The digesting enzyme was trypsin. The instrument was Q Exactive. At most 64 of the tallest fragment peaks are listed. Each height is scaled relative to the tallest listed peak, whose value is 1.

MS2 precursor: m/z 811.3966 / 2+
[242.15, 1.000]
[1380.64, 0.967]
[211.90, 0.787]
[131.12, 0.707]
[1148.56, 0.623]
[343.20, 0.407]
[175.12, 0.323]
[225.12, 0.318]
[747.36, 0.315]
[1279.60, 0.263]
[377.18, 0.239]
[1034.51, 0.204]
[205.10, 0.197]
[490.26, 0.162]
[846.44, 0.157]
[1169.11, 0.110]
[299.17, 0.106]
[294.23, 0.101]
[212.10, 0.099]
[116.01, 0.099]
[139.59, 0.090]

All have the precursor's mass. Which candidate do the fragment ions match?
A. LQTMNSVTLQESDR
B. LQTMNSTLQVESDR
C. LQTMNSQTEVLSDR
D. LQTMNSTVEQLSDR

Answer: D, LQTMNSTVEQLSDR. b and y ions matched in the spectrum: 9 for A, 9 for B, 9 for C and 11 for D.

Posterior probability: 99%
Fragment assignments:
- y1, 175.12
- y3, 377.18
- y4, 490.26
- y6, 747.36
- y7, 846.44
- y9, 1034.51
- y10, 1148.56
- y11, 1279.60
- y12, 1380.64
- b2, 242.15
- b3, 343.20
- b2-NH3, 225.12